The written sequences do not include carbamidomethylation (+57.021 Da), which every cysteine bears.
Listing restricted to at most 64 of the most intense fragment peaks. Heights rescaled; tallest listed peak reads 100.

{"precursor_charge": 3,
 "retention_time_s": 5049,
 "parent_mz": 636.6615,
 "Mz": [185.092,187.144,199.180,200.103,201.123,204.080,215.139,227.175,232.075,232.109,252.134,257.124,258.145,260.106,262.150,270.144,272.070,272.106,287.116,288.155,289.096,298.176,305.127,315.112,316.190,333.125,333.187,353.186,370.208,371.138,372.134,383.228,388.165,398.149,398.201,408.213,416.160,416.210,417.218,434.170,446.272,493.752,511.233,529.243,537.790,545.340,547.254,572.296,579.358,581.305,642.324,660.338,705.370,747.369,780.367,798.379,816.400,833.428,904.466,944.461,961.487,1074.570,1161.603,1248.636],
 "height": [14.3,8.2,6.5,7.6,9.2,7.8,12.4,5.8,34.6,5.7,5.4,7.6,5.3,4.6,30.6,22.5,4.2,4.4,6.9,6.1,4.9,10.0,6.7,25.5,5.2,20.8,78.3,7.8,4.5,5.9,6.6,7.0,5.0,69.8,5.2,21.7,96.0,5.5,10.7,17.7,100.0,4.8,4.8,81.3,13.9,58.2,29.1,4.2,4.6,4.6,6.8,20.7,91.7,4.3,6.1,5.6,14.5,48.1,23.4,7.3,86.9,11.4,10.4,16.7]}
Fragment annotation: 187.144 (int. TL-CO), 199.180 (int. LL-CO), 200.103 (int. AQ), 201.123 (int. LS), 204.080 (a2), 215.139 (int. TL), 227.175 (int. LL), 232.075 (b2), 232.109 (int. CV-CO), 257.124 (int. GAQ), 258.145 (int. SLG), 260.106 (int. CV), 262.150 (y2), 270.144 (int. LSS-H2O), 288.155 (int. LSS), 289.096 (int. QC), 305.127 (a3), 315.112 (b3-H2O), 333.125 (b3), 333.187 (y3), 353.186 (y6 2+), 370.208 (int. LGAQ), 388.165 (int. QCV), 408.213 (y7-H2O 2+), 416.160 (b4-H2O), 417.218 (y7 2+), 434.170 (b4), 446.272 (y4), 529.243 (b5-H2O), 537.790 (y10 2+), 545.340 (y5), 547.254 (b5), 572.296 (y11-H2O 2+), 581.305 (y11 2+), 642.324 (b6-H2O), 660.338 (b6), 705.370 (y6), 747.369 (b7), 833.428 (y7), 904.466 (y8), 944.461 (y9-NH3), 961.487 (y9), 1074.570 (y10), 1161.603 (y11), 1248.636 (y12)
Plausible peptides:
1) (carb)-GMTTLLSSLGAQCVIASR (confident)
Modifications: carbamylation on the N-terminus
Mass error: +1.2 ppm
Matched intensity: 85%
Protein match: 2,4-dienoyl-CoA reductase [(3E)-enoyl-CoA-producing], mitochondrial (DECR1, Q16698)
Position in protein: 74-91
Species: Homo sapiens
Measured neutral mass: 1906.963 Da
Stretches of unproven order: G1-M2, S17-R18

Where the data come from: Species: Homo sapiens. Recorded for this sample: strain: BT-474; material: cultured breast cancer cells; extract: full proteome, hydrophilic strong anion exchange fractionation; fraction: 1. Enzyme: trypsin. Spectra were acquired by HCD fragmentation.